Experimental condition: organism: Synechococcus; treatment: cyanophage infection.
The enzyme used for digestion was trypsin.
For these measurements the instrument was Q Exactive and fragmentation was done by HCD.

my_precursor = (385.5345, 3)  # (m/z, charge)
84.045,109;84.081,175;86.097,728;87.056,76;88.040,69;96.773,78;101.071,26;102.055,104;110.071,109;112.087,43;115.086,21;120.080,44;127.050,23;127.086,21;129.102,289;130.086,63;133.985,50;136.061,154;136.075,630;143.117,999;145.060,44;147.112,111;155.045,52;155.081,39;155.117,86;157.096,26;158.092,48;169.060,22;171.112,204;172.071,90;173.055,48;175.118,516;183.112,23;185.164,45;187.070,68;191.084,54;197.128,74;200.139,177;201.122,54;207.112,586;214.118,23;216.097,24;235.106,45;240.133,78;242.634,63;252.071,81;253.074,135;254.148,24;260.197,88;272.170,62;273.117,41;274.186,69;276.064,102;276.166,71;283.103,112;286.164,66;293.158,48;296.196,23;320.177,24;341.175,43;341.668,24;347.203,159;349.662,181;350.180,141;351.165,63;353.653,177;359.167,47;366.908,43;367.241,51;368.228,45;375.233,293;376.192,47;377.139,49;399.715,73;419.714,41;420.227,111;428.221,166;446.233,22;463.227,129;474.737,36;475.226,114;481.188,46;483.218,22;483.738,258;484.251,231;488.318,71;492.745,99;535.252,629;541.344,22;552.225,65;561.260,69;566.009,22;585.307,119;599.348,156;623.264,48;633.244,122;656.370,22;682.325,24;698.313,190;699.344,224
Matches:
* GLEGVNTHATR 99%
Mods: none | Calculated monoisotopic mass: 1153.5840 Da | Intensity explained: 38% | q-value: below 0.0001 | Precursor neutral mass: 1153.582 Da
Interpreted peaks:
84.045: E-18 immonium
86.097: L/I immonium
87.056: N immonium
102.055: E immonium
110.071: H immonium
112.087: R-17 immonium
143.117: a2
158.092: y1-17
171.112: b2
175.118: y1
242.634: y4(2+)
276.166: y2
293.158: y5(2+)
341.175: y6-18(2+)
341.668: y6-17(2+)
347.203: y3
350.180: y6(2+)
399.715: y7(2+)
419.714: y8-17(2+)
428.221: y8(2+)
483.738: y9-18(2+)
492.745: y9(2+)
585.307: y5
682.325: y6-17
699.344: y6